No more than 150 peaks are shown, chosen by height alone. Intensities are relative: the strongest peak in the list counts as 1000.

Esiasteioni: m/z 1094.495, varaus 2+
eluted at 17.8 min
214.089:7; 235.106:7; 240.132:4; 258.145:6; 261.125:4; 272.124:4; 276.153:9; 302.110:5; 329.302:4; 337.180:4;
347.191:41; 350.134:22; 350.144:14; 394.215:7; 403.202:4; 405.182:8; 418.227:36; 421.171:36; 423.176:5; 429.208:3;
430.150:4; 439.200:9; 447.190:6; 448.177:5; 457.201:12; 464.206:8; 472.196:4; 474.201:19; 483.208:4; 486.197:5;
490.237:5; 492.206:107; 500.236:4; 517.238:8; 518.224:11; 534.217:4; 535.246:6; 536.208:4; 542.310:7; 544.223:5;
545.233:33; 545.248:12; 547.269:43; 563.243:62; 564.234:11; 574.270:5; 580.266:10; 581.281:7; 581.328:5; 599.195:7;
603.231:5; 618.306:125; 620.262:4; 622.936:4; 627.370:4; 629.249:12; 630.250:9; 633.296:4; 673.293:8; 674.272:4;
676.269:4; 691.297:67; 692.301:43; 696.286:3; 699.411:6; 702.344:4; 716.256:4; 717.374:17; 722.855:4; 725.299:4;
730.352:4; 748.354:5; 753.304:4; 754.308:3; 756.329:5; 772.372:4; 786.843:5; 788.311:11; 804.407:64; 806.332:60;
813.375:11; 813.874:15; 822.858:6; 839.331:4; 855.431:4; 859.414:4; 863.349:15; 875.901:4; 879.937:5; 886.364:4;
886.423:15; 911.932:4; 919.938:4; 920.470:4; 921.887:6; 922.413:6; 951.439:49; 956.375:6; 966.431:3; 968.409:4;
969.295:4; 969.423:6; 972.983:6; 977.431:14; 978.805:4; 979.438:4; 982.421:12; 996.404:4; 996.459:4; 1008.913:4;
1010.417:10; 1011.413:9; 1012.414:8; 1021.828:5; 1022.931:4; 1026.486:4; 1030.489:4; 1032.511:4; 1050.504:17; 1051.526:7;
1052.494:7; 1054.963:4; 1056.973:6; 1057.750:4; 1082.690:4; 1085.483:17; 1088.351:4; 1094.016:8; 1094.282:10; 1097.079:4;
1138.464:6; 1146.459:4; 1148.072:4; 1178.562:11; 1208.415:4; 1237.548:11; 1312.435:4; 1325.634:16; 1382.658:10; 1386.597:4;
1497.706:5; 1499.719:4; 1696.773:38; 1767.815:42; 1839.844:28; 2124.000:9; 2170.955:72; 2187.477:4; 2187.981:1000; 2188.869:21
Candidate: SFDAAAQDGFQVM(+15.99)SVAEAAEK, 99%
Calculated monoisotopic mass: 2186.9790 Da
Intensity explained: 76%
Cleavages seen: 18 of 20
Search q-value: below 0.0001
Organism: Akkermansia muciniphila
Observed mass: 2186.975 Da
Residues whose order the peaks leave open: S1-F2, E20-K21
Assigned peaks: 235.106 b2, 258.145 y2-H2O, 272.124 AEA internal, 276.153 y2, 347.191 y3, 350.134 b3, 405.182 M(+15.99)SVA internal, 418.227 y4, 421.171 b4, 448.177 QDGF internal, 474.201 b5-H2O, 492.206 b5, 535.246 a6, 545.233 b6-H2O, 547.269 y5, 563.243 b6, 618.306 y6, 673.293 b7-H2O, 674.272 b7-NH3, 691.297 b7, 692.301 b7 isotope, 717.374 y7, 788.311 b8-H2O, 804.407 y8, 806.332 b8, 813.375 y15++, 813.874 y15++ isotope, 863.349 b9, 875.901 y17-NH3++, 919.938 y18++, 951.439 y9, 982.421 a10, 1010.417 b10, 1011.413 b10 isotope, 1012.414 b10 2nd isotope, 1050.504 y10, 1085.483 parent-H2O++, 1138.464 b11, 1178.562 y11, 1237.548 b12, 1325.634 y12, 1382.658 y13, 1696.773 y16, 1767.815 y17, 2187.981 parent

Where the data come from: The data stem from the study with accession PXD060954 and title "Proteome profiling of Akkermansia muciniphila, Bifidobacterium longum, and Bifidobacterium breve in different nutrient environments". This sample is of Akkermansia muciniphila ATCC BAA-835 origin. Experimental condition: strain: ATCC BAA-835; treatment: monoculture; medium: BHI base medium; material: cell pellet; time: 24 h. The proteins had been digested by trypsin. Mass spectrometer used: timsTOF Pro.